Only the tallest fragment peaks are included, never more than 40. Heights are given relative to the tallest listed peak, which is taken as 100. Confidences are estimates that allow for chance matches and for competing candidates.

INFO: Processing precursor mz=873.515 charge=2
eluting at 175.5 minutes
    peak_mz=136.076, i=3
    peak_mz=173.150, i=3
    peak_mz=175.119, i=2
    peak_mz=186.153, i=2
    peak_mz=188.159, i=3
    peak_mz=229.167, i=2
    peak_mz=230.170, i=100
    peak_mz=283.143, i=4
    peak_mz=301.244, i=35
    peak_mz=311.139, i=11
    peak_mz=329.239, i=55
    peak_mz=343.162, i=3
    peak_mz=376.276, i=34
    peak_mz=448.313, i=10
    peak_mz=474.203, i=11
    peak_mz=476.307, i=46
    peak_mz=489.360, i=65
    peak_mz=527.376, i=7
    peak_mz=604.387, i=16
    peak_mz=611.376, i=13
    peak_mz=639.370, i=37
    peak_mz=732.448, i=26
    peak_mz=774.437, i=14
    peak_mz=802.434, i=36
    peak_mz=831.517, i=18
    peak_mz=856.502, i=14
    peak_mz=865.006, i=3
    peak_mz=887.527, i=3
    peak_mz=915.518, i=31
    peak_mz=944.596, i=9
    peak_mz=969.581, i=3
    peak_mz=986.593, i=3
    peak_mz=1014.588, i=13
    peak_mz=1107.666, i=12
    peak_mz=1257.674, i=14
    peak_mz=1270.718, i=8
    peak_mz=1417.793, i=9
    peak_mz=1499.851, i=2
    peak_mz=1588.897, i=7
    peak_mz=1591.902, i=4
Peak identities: y1 +K[TMT6plex] at 376.276, y2 +L at 489.360, y3 +D at 604.387, y4 +Q at 732.448, y5 +V at 831.517, y6 +L at 944.596, y7 +Y at 1107.666, y8 +Y at 1270.718, y9 +F at 1417.793, b1 +[TMT6plex]-V at 329.239, b2 +F at 476.307, b3 +Y at 639.370, b4 +Y at 802.434, b5 +L at 915.518, b6 +V at 1014.588, b8 +QD at 1257.674, a1 at 301.244, a2 at 448.313, a3 at 611.376, a4 at 774.437, a5 at 887.527, a6 at 986.593, precursor-17^2 at 865.006, int(FY-28) at 283.143, int(FY) at 311.139, int(VQD) at 343.162, int(FYY) at 474.203, imm(Y) at 136.076, intact tag at 230.170
Interpretation: [TMT6plex]-VFYYLVQDLK[TMT6plex] [confident, 99%]
Intensity explained: 93%
Backbone bonds with an ion: 9 of 9
Order taken from the database: none

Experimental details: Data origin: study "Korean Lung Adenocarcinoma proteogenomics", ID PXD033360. Sample source (organism): Homo sapiens. Sample conditions: material: lung tissue; clinical group: never-smoker lung adenocarcinoma without EGFR or ALK alteration; extract: tryptic peptides, high-pH reversed-phase fraction, global proteome; fraction: 5. Enzymatic digestion was performed using trypsin. How were the spectra acquired? On Q Exactive, using HCD.